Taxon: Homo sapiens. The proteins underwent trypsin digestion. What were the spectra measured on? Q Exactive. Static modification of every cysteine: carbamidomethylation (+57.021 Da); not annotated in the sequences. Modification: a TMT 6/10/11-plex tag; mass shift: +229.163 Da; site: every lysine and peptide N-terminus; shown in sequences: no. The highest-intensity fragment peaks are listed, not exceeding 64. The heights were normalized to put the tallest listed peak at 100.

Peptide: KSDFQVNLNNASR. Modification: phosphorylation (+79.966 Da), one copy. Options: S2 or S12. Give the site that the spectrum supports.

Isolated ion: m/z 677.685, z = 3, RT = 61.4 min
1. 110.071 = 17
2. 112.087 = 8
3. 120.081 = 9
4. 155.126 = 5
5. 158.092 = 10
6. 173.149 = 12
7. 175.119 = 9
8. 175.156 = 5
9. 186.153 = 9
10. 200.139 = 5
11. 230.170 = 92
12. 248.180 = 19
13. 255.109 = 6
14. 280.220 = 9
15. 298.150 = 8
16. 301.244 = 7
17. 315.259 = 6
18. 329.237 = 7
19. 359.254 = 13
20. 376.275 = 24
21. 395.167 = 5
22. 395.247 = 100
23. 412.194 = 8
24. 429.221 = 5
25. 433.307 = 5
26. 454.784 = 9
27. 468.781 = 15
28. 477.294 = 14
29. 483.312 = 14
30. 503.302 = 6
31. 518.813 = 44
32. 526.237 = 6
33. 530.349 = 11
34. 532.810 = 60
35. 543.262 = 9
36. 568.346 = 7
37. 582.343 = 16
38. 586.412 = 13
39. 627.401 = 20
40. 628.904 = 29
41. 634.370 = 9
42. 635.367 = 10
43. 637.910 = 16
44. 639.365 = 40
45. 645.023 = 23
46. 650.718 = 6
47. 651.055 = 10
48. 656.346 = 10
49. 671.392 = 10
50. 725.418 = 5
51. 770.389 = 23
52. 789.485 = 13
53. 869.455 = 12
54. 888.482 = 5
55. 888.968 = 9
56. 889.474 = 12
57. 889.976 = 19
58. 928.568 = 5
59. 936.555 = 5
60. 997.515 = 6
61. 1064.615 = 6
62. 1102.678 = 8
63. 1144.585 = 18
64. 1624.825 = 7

S12 fits b3++ at 395.247, b5++ at 532.810 and b7++ at 639.365; the alternative, S2, fails to. The modification is assigned to S12: KSDFQVNLNNAS(ph)R.

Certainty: 99%
Labelled peaks: 112.087 [R-NH3 immonium] | 120.081 [F immonium] | 158.092 [y1-NH3] | 175.119 [y1] | 230.170 [cleaved tag] | 395.247 [b3++] | 429.221 [y4-H3PO4] | 468.781 [b4++] | 532.810 [b5++] | 543.262 [y5-H3PO4] | 582.343 [b6++] | 639.365 [b7++] | 645.023 [precursor-H3PO4+++] | 656.346 [y6-H3PO4] | 770.389 [y7-H3PO4] | 789.485 [b3] | 869.455 [y8-H3PO4] | 936.555 [b4] | 997.515 [y9-H3PO4] | 1064.615 [b5] | 1144.585 [y10-H3PO4]